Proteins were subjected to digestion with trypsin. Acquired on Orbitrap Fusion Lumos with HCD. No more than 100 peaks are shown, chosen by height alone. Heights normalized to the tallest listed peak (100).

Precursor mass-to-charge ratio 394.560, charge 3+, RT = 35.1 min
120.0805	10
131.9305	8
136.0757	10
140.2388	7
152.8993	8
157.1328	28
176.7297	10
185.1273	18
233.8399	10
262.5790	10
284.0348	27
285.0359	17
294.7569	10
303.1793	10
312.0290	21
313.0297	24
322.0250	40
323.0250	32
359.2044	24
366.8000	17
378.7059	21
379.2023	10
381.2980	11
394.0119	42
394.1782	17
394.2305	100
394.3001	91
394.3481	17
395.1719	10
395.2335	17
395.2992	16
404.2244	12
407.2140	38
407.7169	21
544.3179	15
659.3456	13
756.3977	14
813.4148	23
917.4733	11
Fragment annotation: 157.13: a2, 185.13: b2, 359.20: y3, 378.71: y7(2+), 407.21: y8(2+), 407.72: y8(2+) iso1, 544.32: y5, 659.35: y6, 756.40: y7, 813.41: y8
Peptide: IAALGPDGKPSR
Probability: 99%
PTMs: none | Formula: C51H88N16O16 | Intensity explained: 26% | Bonds covered: 6 of 11 | Termini: one end was not made by the enzyme | Residues whose order the peaks leave open: I1-A2, A3-L4, G8-K9, P10-R12